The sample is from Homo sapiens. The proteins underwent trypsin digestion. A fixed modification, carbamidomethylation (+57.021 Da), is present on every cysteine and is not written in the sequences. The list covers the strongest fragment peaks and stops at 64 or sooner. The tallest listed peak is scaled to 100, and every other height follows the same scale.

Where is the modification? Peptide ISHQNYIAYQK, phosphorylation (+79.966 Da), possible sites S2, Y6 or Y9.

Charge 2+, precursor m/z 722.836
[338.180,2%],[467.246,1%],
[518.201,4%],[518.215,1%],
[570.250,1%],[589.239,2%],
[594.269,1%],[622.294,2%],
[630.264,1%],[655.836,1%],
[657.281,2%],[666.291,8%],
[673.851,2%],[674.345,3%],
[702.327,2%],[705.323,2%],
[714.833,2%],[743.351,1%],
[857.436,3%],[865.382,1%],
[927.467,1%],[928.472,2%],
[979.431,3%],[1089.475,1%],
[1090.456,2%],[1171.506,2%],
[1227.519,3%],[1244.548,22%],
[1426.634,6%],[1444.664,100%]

So it is Y9: ISHQNYIAY(+79.97)QK. Looking at y3 at 518.201, y4 at 589.239 and y5 at 702.327, the match is with Y9, not with Y6. Putting the modification on Y9 matches y3 at 518.201, y7 at 979.431 and y9 at 1244.548; putting it on S2 does not.

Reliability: firm, 99%
Peak annotations:
mz,ion
518.201,y3
589.239,y4
702.327,y5
865.382,y6
979.431,y7
1244.548,y9
666.291,y10++
338.180,b3
743.351,b6
927.467,b8
1090.456,y8-NH3
1227.519,y9-NH3
657.281,y10-H2O++
673.851,precursor-H3PO4++
1444.664,precursor